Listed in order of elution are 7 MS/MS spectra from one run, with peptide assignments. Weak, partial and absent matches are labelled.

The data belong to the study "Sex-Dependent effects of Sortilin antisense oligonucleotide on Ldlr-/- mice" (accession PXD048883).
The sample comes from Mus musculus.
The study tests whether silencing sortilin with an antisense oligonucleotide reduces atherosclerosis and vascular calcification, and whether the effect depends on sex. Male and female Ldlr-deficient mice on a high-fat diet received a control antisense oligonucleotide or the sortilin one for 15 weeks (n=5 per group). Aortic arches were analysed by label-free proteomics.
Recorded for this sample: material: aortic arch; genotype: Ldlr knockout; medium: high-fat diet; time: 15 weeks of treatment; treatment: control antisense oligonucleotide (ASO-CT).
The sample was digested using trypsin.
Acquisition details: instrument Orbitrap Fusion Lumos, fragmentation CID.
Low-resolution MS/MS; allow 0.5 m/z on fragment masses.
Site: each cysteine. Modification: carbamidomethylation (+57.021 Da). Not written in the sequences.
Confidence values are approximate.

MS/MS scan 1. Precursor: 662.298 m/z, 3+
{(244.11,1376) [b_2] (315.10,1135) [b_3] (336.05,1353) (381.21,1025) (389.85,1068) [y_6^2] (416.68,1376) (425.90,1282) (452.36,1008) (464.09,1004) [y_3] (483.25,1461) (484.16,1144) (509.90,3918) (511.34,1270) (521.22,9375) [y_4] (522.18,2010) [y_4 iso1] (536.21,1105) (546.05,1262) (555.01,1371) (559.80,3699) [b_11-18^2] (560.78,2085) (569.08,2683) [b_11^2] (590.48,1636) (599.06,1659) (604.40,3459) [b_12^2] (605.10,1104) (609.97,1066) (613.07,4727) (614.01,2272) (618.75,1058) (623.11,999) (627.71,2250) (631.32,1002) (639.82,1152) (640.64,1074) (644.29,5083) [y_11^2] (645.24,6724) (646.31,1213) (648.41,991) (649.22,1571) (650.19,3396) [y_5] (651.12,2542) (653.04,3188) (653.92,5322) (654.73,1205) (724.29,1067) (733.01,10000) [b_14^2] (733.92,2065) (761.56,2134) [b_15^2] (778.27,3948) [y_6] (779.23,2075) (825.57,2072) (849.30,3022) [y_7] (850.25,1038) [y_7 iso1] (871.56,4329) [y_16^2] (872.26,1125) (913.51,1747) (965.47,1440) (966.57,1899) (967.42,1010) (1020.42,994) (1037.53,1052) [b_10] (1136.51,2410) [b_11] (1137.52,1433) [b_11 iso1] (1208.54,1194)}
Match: NEAIQAAHDSVAQEGQ[+0.9840]CR
Est. probability: 50%
Other possibilities: NEAIQAAHDSVAQEGQCR[+0.9840] - 35%
The doubt is over which residue is modified.

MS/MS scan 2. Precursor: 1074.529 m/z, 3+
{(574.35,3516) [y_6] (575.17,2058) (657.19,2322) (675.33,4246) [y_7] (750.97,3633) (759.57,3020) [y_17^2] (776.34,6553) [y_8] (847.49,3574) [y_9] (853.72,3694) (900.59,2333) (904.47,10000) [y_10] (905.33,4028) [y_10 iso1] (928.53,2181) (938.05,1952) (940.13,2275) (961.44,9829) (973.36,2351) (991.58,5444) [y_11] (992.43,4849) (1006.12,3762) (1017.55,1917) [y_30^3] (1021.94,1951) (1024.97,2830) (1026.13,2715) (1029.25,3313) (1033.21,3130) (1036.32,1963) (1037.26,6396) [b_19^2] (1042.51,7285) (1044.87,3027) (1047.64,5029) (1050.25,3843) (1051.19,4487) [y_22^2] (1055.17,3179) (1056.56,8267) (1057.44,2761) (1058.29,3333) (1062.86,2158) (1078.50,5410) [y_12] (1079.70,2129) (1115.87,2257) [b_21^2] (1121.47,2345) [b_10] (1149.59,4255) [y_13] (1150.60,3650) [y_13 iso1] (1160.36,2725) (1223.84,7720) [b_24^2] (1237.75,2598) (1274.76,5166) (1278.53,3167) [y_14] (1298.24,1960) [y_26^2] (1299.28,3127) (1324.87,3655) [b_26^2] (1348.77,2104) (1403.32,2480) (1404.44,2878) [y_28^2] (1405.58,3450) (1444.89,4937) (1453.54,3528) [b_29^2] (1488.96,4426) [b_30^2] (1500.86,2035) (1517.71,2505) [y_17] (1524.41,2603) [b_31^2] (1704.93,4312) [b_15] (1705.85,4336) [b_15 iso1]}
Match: TAQ[+0.9840]IIVNNEHPQQETPAAEASSGATTGTVAAR
Est. probability: 30%
Other possibilities: TAQIIVNN[+0.9840]EHPQQETPAAEASSGATTGTVAAR - 30%; TAQIIVN[+0.9840]NEHPQQETPAAEASSGATTGTVAAR - 25%
The doubt is over which residue is modified.

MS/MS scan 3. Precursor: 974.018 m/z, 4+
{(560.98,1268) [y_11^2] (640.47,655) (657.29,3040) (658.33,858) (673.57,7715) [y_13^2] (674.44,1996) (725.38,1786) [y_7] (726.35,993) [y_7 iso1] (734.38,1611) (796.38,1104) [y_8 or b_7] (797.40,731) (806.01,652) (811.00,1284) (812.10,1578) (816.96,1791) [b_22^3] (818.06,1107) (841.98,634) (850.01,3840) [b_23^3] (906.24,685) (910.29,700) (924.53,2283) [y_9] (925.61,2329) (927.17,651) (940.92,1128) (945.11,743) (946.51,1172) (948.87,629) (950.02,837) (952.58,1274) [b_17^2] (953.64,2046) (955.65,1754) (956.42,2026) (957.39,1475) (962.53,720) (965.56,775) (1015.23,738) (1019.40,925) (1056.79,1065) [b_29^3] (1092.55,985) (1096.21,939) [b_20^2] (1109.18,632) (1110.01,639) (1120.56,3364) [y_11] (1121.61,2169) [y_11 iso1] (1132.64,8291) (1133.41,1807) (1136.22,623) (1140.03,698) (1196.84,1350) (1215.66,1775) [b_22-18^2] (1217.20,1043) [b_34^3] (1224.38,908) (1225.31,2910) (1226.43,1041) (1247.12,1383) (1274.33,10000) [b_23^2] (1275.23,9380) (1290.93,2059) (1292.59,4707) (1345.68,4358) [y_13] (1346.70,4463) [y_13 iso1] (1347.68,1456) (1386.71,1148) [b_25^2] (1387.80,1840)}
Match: DREAKPVPQEQQTLPSVSAEQEVPQPVQAPASLLPK selected as M+1
Est. probability: 40%
Other possibilities: something unlisted - 60%

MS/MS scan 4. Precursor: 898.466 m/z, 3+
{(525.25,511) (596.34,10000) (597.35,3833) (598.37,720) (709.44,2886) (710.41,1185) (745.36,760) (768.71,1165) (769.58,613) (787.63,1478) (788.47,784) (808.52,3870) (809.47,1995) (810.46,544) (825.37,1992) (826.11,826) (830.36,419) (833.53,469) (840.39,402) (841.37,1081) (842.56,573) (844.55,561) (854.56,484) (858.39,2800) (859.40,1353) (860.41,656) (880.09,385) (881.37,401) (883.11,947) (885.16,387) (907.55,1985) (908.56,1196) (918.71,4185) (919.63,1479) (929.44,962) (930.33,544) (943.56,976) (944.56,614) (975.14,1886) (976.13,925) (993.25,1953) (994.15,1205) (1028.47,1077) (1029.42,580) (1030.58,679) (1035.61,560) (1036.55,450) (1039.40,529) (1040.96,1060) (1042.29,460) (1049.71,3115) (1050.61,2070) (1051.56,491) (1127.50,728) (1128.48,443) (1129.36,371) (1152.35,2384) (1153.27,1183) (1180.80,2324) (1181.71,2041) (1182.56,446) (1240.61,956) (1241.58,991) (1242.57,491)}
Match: unidentified

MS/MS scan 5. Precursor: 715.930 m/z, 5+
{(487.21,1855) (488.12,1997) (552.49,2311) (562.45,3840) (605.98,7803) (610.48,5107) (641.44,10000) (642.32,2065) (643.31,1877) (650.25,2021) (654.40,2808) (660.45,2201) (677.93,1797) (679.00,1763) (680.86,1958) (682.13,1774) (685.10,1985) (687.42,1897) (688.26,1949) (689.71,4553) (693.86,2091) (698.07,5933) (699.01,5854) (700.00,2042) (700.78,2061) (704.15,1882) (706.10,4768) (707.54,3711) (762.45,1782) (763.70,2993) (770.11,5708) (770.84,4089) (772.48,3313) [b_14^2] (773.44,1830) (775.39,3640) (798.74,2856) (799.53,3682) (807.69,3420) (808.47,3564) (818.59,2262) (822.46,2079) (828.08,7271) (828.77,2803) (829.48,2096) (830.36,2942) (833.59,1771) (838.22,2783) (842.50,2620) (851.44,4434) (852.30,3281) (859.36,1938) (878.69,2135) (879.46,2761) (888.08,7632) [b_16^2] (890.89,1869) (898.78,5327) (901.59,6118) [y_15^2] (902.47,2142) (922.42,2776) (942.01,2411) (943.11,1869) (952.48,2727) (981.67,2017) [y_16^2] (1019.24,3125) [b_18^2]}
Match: LN[+0.9840]GTDPEDVIRNAFACFDEEASGFIHEDHLR
Est. probability: 60%
Other possibilities: LNGTDPEDVIRN[+0.9840]AFACFDEEASGFIHEDHLR - 25%; something unlisted - 15%
The doubt is over which residue is modified.

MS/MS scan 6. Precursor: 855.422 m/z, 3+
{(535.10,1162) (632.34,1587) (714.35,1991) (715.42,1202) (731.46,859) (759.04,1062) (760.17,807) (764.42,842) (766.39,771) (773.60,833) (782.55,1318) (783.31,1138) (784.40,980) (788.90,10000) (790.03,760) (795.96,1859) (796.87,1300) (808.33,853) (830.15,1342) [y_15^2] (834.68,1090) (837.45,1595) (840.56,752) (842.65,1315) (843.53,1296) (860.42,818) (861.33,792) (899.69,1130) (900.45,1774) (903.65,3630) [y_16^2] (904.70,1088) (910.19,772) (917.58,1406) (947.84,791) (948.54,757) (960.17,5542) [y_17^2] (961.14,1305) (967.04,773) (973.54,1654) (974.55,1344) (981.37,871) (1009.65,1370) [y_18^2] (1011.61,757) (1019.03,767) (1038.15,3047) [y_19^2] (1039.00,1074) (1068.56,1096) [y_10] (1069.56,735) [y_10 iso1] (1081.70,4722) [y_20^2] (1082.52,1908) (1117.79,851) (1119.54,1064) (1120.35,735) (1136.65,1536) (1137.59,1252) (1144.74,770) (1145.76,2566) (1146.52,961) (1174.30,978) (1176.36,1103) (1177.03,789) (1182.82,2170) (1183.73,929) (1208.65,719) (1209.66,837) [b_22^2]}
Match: CLQ[+0.9840]SGVLFQDEAFPPVSHSLGFK
Est. probability: 70%
Other possibilities: something unlisted - 30%

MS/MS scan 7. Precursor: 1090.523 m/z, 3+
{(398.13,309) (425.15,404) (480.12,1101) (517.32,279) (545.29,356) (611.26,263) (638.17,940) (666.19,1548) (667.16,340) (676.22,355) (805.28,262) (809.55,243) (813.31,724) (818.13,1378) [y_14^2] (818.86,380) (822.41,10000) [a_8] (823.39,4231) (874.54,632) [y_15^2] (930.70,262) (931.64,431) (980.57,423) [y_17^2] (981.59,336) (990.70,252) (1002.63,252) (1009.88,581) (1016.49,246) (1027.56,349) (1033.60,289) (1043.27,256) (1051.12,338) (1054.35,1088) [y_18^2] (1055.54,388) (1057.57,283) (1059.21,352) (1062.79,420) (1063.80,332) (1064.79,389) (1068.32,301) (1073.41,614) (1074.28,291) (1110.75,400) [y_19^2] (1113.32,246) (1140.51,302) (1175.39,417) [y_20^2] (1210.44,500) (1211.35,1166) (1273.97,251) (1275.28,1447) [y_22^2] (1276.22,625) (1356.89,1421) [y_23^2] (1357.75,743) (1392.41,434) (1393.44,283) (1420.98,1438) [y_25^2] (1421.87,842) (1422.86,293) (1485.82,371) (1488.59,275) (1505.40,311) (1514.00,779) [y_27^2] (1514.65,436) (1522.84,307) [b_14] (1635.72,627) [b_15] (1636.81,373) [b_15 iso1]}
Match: NEGEGAYEAELFVIIPEEADYVGIERN[+0.9840]NK
Est. probability: 45%
Other possibilities: NEGEGAYEAELFVIIPEEADYVGIERNN[+0.9840]K - 45%
The doubt is over which residue is modified.